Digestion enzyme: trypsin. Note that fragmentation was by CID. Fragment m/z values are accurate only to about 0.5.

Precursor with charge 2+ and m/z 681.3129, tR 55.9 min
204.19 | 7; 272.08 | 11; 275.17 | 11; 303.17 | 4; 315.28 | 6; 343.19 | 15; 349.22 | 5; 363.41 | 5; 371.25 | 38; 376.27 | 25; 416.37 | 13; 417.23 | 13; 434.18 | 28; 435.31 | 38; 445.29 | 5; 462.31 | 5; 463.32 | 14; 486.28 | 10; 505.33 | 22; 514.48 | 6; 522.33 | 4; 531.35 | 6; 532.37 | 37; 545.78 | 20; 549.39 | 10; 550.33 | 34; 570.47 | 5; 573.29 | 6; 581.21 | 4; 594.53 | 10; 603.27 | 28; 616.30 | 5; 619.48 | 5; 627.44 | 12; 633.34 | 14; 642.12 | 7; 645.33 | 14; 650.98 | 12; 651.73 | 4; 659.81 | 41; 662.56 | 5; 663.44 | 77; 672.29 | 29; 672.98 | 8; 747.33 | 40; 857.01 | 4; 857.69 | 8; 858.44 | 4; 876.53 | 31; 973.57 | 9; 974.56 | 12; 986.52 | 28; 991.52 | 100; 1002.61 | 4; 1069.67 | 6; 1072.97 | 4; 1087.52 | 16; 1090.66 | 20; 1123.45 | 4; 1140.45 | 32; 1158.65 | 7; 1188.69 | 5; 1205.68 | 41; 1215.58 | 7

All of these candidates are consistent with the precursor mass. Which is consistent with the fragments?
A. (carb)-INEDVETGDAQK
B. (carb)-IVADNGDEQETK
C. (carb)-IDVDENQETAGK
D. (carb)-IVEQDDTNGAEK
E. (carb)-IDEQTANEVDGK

The peptide is (carb)-IDVDENQETAGK (C). Matching the b and y ions to the spectrum gives 7 for A, 5 for B, 20 for C, 4 for D and 9 for E.

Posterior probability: 0.85
Fragment assignments: 204.19 is y2+ +GK | 275.17 is y3+ +A | 376.27 is y4+ +T | 505.33 is y5+ +E | 633.34 is y6+ +Q | 747.33 is y7+ +N | 876.53 is y8+ +E | 991.52 is y9+ +D | 1090.66 is y10+ +V | 545.78 is y10++ | 1205.68 is y11+ +D | 603.27 is y11++ | 272.08 is b2+ +(carb)-ID | 371.25 is b3+ +V | 486.28 is b4+ +D | 986.52 is b8+ | 1087.52 is b9+ +T | 1158.65 is b10+ +A | 1215.58 is b11+ +G | 616.30 is y6-NH3+ | 858.44 is y8-H2O+ | 973.57 is y9-H2O+ | 974.56 is y9-NH3+ | 1188.69 is y11-NH3+ | 594.53 is y11-H2O++ | 1140.45 is b10-H2O+ | 343.19 is a3+ | 672.29 is precursor-H2O++